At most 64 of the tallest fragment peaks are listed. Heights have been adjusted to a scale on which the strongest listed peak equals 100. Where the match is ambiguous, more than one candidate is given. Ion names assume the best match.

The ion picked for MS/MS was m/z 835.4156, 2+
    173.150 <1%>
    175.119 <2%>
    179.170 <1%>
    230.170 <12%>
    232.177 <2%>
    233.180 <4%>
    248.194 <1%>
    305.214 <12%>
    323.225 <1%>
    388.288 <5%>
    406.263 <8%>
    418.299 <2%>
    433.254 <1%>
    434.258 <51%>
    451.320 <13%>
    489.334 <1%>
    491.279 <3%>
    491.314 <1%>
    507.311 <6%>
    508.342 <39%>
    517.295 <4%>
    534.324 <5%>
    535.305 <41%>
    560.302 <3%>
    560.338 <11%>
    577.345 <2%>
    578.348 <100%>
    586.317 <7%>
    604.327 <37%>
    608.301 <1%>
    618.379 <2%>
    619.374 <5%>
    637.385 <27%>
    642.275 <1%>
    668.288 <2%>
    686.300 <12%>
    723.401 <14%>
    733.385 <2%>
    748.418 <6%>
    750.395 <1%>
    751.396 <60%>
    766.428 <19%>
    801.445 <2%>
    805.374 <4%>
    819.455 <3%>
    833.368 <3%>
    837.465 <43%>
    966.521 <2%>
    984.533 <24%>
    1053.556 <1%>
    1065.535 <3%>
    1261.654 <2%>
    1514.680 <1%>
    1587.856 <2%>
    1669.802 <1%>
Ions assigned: cleaved tag 305.21, a1 406.26, b1 434.26, y1 451.32, y2-17 491.31, a2 507.31, y2 508.34, b2-18 517.30, b2 535.31, y3-18 619.37, y3 637.39, b3-18 668.29, b3 686.30, y4-18 748.42, y4 766.43, a4 805.37, y5-18 819.46, b4 833.37, y5 837.47, y6-18 966.52, y6 984.53
Best match: [TMTpro]-ETC[Trioxidation]FAEEGK[TMTpro], 90%
PTMs: a TMTpro tag on the N-terminus, trioxidation on C3 and a TMTpro tag on K9; Precursor mass error: +0.3 ppm; Share of listed intensity explained: 52%; Cleavages seen: 8 of 8; Taxon: Homo sapiens; Measured neutral mass: 1668.817 Da; Order not shown by the fragments: none

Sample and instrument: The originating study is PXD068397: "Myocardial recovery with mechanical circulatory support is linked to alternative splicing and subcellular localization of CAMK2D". The sample comes from Homo sapiens. Protein digestion was performed with trypsin. MS/MS acquired on Q Exactive HF-X. Note that fragments of known charge are reported as if singly charged.